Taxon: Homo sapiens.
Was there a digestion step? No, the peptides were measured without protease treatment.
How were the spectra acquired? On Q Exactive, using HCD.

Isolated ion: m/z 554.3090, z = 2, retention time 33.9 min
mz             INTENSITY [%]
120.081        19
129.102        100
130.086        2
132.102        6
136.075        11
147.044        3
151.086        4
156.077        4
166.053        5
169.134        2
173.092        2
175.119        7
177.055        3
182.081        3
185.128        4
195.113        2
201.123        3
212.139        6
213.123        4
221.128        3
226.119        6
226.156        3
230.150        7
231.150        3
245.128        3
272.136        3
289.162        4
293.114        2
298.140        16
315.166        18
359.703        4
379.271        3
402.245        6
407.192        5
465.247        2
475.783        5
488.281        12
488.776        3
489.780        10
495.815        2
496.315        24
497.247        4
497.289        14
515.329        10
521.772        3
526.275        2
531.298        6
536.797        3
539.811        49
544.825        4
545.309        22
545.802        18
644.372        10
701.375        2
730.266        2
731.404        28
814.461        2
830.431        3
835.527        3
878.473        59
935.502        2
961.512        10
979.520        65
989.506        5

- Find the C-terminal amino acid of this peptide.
  Arginine (R)

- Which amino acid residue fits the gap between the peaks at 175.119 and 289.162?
  For a gap of 114.043, the match is asparagine (N), with residue mass 114.043.

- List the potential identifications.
  - KTFSEILNR (0.99)

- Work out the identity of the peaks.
  y1 (175.119), y2 (289.162), y3 (402.245), y4 (515.329), y5 (644.372), y6 (731.404), y7 (878.473), y8 (979.520), b2 (230.150), y2-NH3 (272.136), y8-H2O (961.512), b2-H2O (212.139), b2-NH3 (213.123), precursor-H2O++ (545.309), precursor-NH3++ (545.802), imm F (120.081)